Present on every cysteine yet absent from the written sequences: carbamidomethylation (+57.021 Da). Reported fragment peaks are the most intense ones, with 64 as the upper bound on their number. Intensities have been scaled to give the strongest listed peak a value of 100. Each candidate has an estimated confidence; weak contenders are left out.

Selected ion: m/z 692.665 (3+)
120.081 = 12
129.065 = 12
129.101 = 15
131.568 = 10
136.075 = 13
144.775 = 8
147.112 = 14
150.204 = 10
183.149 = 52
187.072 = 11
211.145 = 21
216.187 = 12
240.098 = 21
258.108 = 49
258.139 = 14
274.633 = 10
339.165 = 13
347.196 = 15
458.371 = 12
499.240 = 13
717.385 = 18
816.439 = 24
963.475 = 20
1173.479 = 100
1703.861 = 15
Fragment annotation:
- y1 +K, 147.112
- y3 +AE, 347.196
- y6 +EQL, 717.385
- y7 +V, 816.439
- y8 +M[+15.9949], 963.475
- b2 +EQ, 258.108
- y1-H2O, 129.101
- b2-H2O, 240.098
- b3-H2O, 339.165
Proposed peptide: EQVDAALGAEEM[+15.9949]VEQLAEK
Conf.: 90%
Competing matches: none close
Matched intensity: 37% | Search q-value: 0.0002 | Residues whose order the peaks leave open: E1-Q2, V3-E11, E14-L16, A17-E18

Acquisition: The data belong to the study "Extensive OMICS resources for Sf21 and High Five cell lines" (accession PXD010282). Species listed for the study: Spodoptera frugiperda and Trichoplusia ni. Conditions of this sample: strain: High Five; material: cells; extract: tryptic peptides, high pH reversed-phase prefractionated; method: MaxQuant Andromeda peak list, HCD FTMS. The proteins were cleaved with trypsin. Fragment peaks have been charge-reduced to 1+ wherever their charge could be determined.